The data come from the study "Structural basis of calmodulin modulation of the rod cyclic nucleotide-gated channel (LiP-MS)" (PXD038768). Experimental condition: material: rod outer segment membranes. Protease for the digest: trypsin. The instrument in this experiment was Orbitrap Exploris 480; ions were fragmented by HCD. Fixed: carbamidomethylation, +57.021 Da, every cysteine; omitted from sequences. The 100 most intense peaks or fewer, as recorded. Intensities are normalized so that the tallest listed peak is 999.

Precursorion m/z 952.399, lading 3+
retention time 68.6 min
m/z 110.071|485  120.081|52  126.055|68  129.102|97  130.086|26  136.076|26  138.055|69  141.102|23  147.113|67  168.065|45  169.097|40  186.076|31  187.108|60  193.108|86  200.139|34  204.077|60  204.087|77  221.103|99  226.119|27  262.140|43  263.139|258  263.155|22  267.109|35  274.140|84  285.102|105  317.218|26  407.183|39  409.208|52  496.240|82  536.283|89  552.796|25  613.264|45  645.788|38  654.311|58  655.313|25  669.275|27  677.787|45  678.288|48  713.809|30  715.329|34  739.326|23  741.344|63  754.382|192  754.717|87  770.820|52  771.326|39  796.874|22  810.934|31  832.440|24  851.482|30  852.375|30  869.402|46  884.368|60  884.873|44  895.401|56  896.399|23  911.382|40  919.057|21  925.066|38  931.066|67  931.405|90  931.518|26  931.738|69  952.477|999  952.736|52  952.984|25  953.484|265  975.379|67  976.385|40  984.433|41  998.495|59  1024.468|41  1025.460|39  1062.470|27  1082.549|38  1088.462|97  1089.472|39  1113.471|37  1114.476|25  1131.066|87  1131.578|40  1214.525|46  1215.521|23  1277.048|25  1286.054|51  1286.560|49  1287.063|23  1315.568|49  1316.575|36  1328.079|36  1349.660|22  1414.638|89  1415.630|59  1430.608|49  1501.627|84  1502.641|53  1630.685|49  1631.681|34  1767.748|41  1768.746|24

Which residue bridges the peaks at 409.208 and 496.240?
The peaks are 87.032 apart, matching serine (S) with residue mass 87.032.

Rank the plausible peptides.
1) HM[Oxidation]WFDNQIHEADTTEDQSGTSFDK: secure

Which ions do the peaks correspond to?
147.113 [y1 +K]; 262.140 [y2 +D]; 409.208 [y3 +F]; 496.240 [y4 +S]; 654.311 [y6 +GT]; 741.344 [y7 +S]; 869.402 [y8 +Q]; 984.433 [y9 +D]; 1113.471 [y10 +E]; 1214.525 [y11 +T]; 1315.568 [y12 +T]; 1430.608 [y13 +D]; 1501.627 [y14 +A]; 1630.685 [y15 +E]; 1767.748 [y16 +H]; 884.368 [y16^2]; 1286.054 [y22^2]; 285.102 [b2 +HM[Oxidation]]; 975.379 [b7]; 1088.462 [b8 +I]; 613.264 [b9^2 +H]; 677.787 [b10^2 +E]; 770.820 [b12^2 +AD]; 129.102 [y1-H2O]; 130.086 [y1-NH3]; 852.375 [y8-NH3]; 1277.048 [y22-H2O^2]; 221.103 [b2-CH4SO]; 407.183 [b3-CH4SO]; 911.382 [b7-CH4SO]; 1024.468 [b8-CH4SO]; 669.275 [b10-NH3^2]; 931.066 [parent-CH4SO^3]; 267.109 [internal-HE]; 110.071 [immonium H]; 120.081 [immonium F]; 655.313 [y6 13C]; 678.288 [b10^2 13C]; 771.326 [b12^2 13C]; 884.873 [y16^2 13C]; 931.405 [parent-CH4SO^3 13C]; 931.738 [parent-CH4SO^3 13C2]; 976.385 [b7 13C]; 1089.472 [b8 13C]; 1114.476 [y10 13C]; 1215.521 [y11 13C]; 1286.560 [y22^2 13C]; 1287.063 [y22^2 13C2]; 1316.575 [y12 13C]; 1502.641 [y14 13C]; 1631.681 [y15 13C]; 1768.746 [y16 13C]

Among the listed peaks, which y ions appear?
y1, y2, y3, y4, y6, y7, y8, y9, y10, y11, y12, y13, y14, y15, y16 and y22.